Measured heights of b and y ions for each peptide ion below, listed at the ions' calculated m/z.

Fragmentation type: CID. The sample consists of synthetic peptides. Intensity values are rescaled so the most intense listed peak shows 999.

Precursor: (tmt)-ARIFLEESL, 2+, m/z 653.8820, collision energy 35
219.134 [60] "y2"
301.207 [10] "b1"
348.177 [10] "y3"
359.234 [50] "b4++"
415.776 [120] "b5++"
457.308 [60] "b2"
480.297 [519] "b6++"
544.819 [999] "b7++"
570.393 [40] "b3"
588.335 [829] "b8++"
590.303 [20] "y5"
717.461 [70] "b4"
830.545 [120] "b5"
959.588 [170] "b6"
1006.557 [30] "y8"
1088.630 [200] "b7"
1175.662 [50] "b8"

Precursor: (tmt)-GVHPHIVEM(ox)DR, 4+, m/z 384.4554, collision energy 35
175.119 [61] "y1"
219.094 [30] "y3++"
253.148 [10] "b5+++"
262.163 [141] "b3++"
283.616 [30] "y4++"
287.192 [30] "b1"
290.146 [91] "y2"
290.843 [101] "b6+++"
305.817 [151] "y7+++"
323.866 [202] "b7+++"
333.150 [101] "y5++"
338.168 [10] "y8+++"
366.880 [333] "b8+++"
379.219 [50] "b5++"
415.892 [101] "b9+++"
435.761 [999] "b6++"
437.181 [212] "y3"
454.234 [61] "b10+++"
458.221 [10] "y7++"
485.295 [161] "b7++"
506.748 [232] "y8++"
523.319 [81] "b3"
549.817 [141] "b8++"
566.224 [353] "y4"
665.292 [40] "y5"

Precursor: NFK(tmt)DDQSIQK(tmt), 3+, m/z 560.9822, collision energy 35
252.671 [20] "y2++"
262.119 [20] "b2"
309.213 [40] "y3++"
310.192 [10] "b3++"
352.729 [20] "y4++"
367.705 [30] "b4++"
376.276 [370] "y1"
416.758 [80] "y5++"
425.219 [70] "b5++"
474.272 [30] "y6++"
489.248 [150] "b6++"
504.334 [999] "y2"
531.785 [50] "y7++"
532.764 [170] "b7++"
589.306 [220] "b8++"
617.418 [210] "y3"
619.377 [60] "b3"
653.335 [80] "b9++"
704.450 [210] "y4"
710.414 [80] "y8++"
734.403 [40] "b4"
783.948 [10] "y9++"
832.509 [30] "y5"
849.430 [80] "b5"
977.489 [30] "b6"
1064.521 [30] "b7"
1177.605 [10] "b8"

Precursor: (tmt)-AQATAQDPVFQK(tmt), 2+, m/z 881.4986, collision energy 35
301.207 [40] "b1"
376.276 [70] "y1"
429.266 [90] "b2"
500.303 [70] "b3"
504.334 [60] "y2"
601.351 [100] "b4"
651.403 [140] "y3"
672.388 [80] "b5"
750.471 [10] "y4"
800.446 [120] "b6"
847.524 [999] "y5"
915.473 [859] "b7"
962.551 [90] "y6"
1090.609 [50] "y7"
1111.594 [60] "b9"
1161.646 [80] "y8"
1258.663 [40] "b10"
1262.694 [70] "y9"
1333.731 [50] "y10"
1386.721 [40] "b11"
1461.790 [20] "y11"

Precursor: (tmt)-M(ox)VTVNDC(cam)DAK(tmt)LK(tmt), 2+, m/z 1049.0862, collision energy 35
376.276 [200] "y1"
377.206 [70] "b1"
476.274 [70] "b2"
489.360 [70] "y2"
577.322 [30] "b3"
596.860 [130] "y6++"
654.373 [50] "y7++"
676.390 [40] "b4"
711.395 [30] "y8++"
760.929 [120] "y9++"
790.433 [60] "b5"
804.910 [50] "b10++"
811.453 [20] "y10++"
846.618 [130] "y3"
861.452 [130] "b11++"
905.460 [240] "b6"
917.655 [999] "y4"
1032.682 [390] "y5"
1180.518 [400] "b8"
1192.712 [519] "y6"
1251.555 [30] "b9"
1307.739 [70] "y7"
1421.782 [310] "y8"
1520.851 [100] "y9"
1608.813 [30] "b10"
1621.898 [160] "y10"
1720.967 [40] "y11"
1721.897 [70] "b11"

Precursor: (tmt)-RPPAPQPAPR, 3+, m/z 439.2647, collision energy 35
175.119 [150] "y1"
193.639 [20] "b1++"
220.634 [30] "y4++"
242.166 [20] "b2++"
272.172 [100] "y2"
284.664 [10] "y5++"
290.692 [40] "b3++"
326.211 [160] "b4++"
333.190 [90] "y6++"
343.209 [60] "y3"
374.737 [80] "b5++"
386.271 [120] "b1"
417.235 [190] "y8++"
440.262 [10] "y4"
465.761 [110] "y9++"
483.324 [30] "b2"
487.293 [230] "b7++"
522.811 [999] "b8++"
568.320 [50] "y5"
571.338 [200] "b9++"
580.377 [549] "b3"
651.414 [40] "b4"
665.373 [290] "y6"
736.410 [20] "y7"
876.525 [30] "b6"
930.516 [60] "y9"

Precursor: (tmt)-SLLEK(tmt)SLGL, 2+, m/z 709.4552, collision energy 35
317.202 [120] "b1"
430.286 [160] "b2"
515.339 [410] "b5++"
543.370 [180] "b3"
558.855 [599] "b6++"
615.397 [999] "b7++"
643.908 [470] "b8++"
672.413 [260] "b4"
746.497 [280] "y5"
875.540 [210] "y6"
988.624 [190] "y7"
1029.671 [20] "b5"
1101.708 [110] "y8"

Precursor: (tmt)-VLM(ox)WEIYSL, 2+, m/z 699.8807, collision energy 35
219.134 [106] "y2"
382.197 [276] "y3"
442.323 [21] "b2"
495.281 [106] "y4"
589.358 [85] "b3"
624.324 [42] "y5"
775.437 [64] "b4"
810.403 [21] "y6"
904.480 [319] "b5"
1017.564 [999] "b6"
1180.627 [340] "b7"

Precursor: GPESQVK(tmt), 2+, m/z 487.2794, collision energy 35
155.081 [20] "b2"
284.124 [70] "b3"
371.156 [40] "b4"
376.276 [999] "y1"
410.242 [30] "y5++"
458.769 [30] "y6++"
475.344 [669] "y2"
499.215 [90] "b5"
598.283 [190] "b6"
603.403 [110] "y3"
690.435 [140] "y4"
819.477 [20] "y5"

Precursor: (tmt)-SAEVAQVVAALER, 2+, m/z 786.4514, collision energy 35
304.162 [40] "y2"
317.202 [190] "b1"
329.698 [100] "y6++"
388.239 [190] "b2"
417.246 [50] "y3"
443.261 [50] "y8++"
488.283 [110] "y4"
517.282 [999] "b3"
528.314 [30] "y10++"
559.320 [240] "y5"
592.835 [10] "y11++"
616.350 [659] "b4"
628.354 [70] "y12++"
658.388 [330] "y6"
687.387 [500] "b5"
757.457 [440] "y7"
815.446 [849] "b6"
885.515 [350] "y8"
914.514 [649] "b7"
956.552 [989] "y9"
1013.583 [450] "b8"
1055.621 [749] "y10"
1084.620 [330] "b9"
1155.657 [280] "b10"
1184.663 [320] "y11"
1255.700 [360] "y12"
1268.741 [110] "b11"
1397.784 [250] "b12"

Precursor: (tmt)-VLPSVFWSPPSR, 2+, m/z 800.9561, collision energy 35
329.239 [240] "b1"
442.323 [290] "b2"
456.257 [110] "y4"
539.375 [20] "b3"
543.289 [50] "y5"
626.407 [30] "b4"
725.476 [90] "b5"
729.368 [70] "y6"
872.544 [110] "b6"
876.436 [130] "y7"
975.505 [30] "y8"
1058.624 [90] "b7"
1062.537 [50] "y9"
1145.656 [180] "b8"
1159.589 [999] "y10"
1272.674 [420] "y11"
1426.793 [10] "b11"

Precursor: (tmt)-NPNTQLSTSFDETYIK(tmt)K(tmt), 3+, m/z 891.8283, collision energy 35
344.213 [260] "b1"
367.270 [30] "y2++"
376.276 [150] "y1"
423.812 [60] "y3++"
441.266 [40] "b2"
505.344 [140] "y4++"
555.309 [250] "b3"
620.389 [819] "y6++"
656.357 [70] "b4"
677.903 [80] "y7++"
733.534 [330] "y2"
751.437 [90] "y8++"
784.415 [290] "b5"
794.953 [130] "y9++"
845.477 [160] "y10++"
846.618 [230] "y3"
897.499 [120] "b6"
945.535 [170] "y12++"
984.531 [130] "b7"
1009.681 [270] "y4"
1060.088 [140] "y14++"
1085.579 [90] "b8"
1110.729 [120] "y5"
1117.109 [40] "y15++"
1149.604 [240] "b16++"
1165.636 [999] "y16++"
1172.611 [40] "b9"
1239.771 [110] "y6"
1319.679 [20] "b10"
1354.798 [70] "y7"
1434.706 [210] "b11"
1501.867 [40] "y8"
1563.749 [40] "b12"
1588.899 [40] "y9"
1664.797 [20] "b13"
1689.946 [20] "y10"
1776.978 [40] "y11"
1940.944 [10] "b15"

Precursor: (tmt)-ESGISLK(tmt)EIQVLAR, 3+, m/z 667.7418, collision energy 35
229.658 [20] "y4++"
246.156 [20] "y2"
359.240 [110] "y3"
446.245 [50] "b2"
458.309 [40] "y4"
503.266 [70] "b3"
586.367 [120] "y5"
587.366 [230] "b7++"
593.379 [70] "y8++"
616.350 [150] "b4"
649.922 [90] "y9++"
651.887 [609] "b8++"
693.438 [170] "y10++"
699.451 [190] "y6"
703.382 [80] "b5"
708.429 [230] "b9++"
749.980 [70] "y11++"
772.458 [679] "b10++"
778.490 [130] "y12++"
816.466 [40] "b6"
822.006 [999] "y13++"
828.494 [100] "y7"
878.535 [360] "b12++"
914.053 [340] "b13++"
1185.752 [20] "y8"
1385.868 [10] "y10"

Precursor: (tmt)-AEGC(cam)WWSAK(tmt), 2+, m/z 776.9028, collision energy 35
301.207 [260] "b1"
376.276 [689] "y1"
430.250 [699] "b2"
447.313 [400] "y2"
487.271 [290] "b3"
534.345 [919] "y3"
562.281 [10] "y7++"
647.302 [450] "b4"
720.424 [999] "y4"
833.381 [569] "b5"
906.503 [579] "y5"
1019.461 [649] "b6"
1066.534 [230] "y6"
1106.493 [410] "b7"
1123.556 [889] "y7"
1177.530 [350] "b8"
1252.598 [460] "y8"